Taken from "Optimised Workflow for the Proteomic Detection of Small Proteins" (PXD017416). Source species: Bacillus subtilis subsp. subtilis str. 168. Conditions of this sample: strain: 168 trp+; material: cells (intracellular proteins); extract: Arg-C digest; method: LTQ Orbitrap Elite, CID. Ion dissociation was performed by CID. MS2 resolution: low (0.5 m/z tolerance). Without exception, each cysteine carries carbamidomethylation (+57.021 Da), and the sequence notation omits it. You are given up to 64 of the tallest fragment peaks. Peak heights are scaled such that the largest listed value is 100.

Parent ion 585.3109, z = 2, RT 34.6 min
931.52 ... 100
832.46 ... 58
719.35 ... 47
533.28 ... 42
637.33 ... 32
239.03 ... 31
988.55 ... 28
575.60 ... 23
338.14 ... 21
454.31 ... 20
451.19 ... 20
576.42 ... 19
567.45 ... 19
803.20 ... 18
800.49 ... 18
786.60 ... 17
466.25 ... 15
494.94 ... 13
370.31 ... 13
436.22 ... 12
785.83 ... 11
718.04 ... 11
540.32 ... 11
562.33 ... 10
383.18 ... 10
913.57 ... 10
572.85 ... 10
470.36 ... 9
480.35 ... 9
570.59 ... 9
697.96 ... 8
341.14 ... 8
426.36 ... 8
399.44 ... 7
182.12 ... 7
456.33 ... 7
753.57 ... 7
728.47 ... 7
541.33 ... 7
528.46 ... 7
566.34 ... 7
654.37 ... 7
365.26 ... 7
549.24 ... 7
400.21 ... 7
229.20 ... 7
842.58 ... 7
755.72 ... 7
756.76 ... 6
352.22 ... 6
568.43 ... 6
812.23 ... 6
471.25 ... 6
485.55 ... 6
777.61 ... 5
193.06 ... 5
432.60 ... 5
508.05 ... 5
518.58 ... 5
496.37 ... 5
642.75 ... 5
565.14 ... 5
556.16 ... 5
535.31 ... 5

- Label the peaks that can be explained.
  182.12,y1
239.03,y2
338.14,y3
451.19,y4
637.33,y6
800.49,y7
370.31,b4
533.28,b5
719.35,b7
832.46,b8
931.52,b9
466.25,b9++
988.55,b10
494.94,b10++
352.22,b4-H2O
229.20,a3
562.33,y5-H2O or a6
913.57,y8 or b9-H2O

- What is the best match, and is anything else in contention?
  GAKIYGEIVGY - very high